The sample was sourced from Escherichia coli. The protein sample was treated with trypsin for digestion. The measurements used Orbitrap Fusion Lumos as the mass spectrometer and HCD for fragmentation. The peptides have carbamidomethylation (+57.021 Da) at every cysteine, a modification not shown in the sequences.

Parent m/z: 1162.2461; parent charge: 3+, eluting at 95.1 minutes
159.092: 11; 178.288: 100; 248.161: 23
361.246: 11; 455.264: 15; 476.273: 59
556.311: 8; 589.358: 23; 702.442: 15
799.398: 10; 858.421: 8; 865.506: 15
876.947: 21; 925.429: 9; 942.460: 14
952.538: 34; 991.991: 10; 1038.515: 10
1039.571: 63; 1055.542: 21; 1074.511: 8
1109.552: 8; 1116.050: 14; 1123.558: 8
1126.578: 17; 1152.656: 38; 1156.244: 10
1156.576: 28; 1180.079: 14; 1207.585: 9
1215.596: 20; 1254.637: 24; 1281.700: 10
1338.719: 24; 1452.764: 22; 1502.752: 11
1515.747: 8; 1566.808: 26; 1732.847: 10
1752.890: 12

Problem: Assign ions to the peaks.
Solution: imm W (159.092) | y2 (248.161) | y3 (361.246) | b5 (455.264) | y4 (476.273) | b6 (556.311) | y5 (589.358) | y6 (702.442) | b8 (799.398) | y7 (865.506) | y15++ (876.947) | b9-NH3 (925.429) | b9 (942.460) | y8 (952.538) | y17++ (991.991) | b10-NH3 (1038.515) | y9 (1039.571) | b10 (1055.542) | b11-NH3 (1109.552) | y19++ (1116.050) | b11 (1126.578) | y10 (1152.656) | parent-H2O+++ (1156.244) | parent-NH3+++ (1156.576) | y20++ (1180.079) | y21++ (1215.596) | b12 (1254.637) | y11 (1281.700) | y12 (1338.719) | y13 (1452.764) | b14 (1502.752) | y26++ (1515.747) | y14 (1566.808) | b16 (1732.847) | y15 (1752.890)

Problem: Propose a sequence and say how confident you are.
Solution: GGLNLTNEE(+14.02)LAQTFTEWNNGELSSYLIDITK [high]

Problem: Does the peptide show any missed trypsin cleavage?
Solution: None were missed.

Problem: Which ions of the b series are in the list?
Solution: b5, b6, b8, b9, b10, b11, b12, b14 and b16.